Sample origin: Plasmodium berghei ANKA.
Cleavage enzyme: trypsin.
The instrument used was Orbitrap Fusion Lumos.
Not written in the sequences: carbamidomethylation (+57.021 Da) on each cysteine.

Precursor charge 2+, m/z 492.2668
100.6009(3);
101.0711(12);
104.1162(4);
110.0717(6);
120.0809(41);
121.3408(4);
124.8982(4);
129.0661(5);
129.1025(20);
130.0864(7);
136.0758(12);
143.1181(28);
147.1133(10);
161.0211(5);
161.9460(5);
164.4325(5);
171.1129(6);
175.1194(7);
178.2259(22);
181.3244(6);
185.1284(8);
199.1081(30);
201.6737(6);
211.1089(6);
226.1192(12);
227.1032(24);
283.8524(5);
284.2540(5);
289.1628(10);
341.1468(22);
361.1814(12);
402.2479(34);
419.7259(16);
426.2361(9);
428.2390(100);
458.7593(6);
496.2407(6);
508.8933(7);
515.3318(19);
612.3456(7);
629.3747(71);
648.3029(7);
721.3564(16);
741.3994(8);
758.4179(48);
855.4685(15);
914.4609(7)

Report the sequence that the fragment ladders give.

Precursor m/z 492.2668 at 2+ works out to 982.519 Da neutral mass.

y ladder, read from the C-terminal end, beginning with water plus a proton (19.018):
y1 175.1194: +156.1016 = R
y2 289.1628: +114.0434 = N
y3 402.2479: +113.0851 = L/I
y4 515.3318: +113.0839 = L/I
y5 629.3747: +114.0429 = N
y6 758.4179: +129.0432 = E
y7 855.4685: +97.0506 = P
Step from the final y ion to the whole peptide (MH+): 128.06 = a gap that could be Q, or A + G

b ions read from the N-terminal end; the starting point is a proton (1.007):
b(n) 129.0661: +128.0588 = a gap that could be Q, or A + G
b(n) 226.1192: +97.0531 = P

What the steps support is [128.0588 Da]PENLLNR; they leave the rest open. L is written for L/I.

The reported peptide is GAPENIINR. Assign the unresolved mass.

GA weighs 128.059, for the gap of 128.0588.
Whole peptide: calculated 982.520 Da, measured 982.519.

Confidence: secure
Peak labels:
y1 175.1194
y2 289.1628
y3 402.2479
y4 515.3318
y5 629.3747
y6 758.4179
y7 855.4685
y7(2+) 428.2390
b2 129.0661
b3 226.1192
y5-17 612.3456
y7-17(2+) 419.7259
a2 101.0711
int. PE-28 199.1081
int. PE 227.1032
int. PEN 341.1468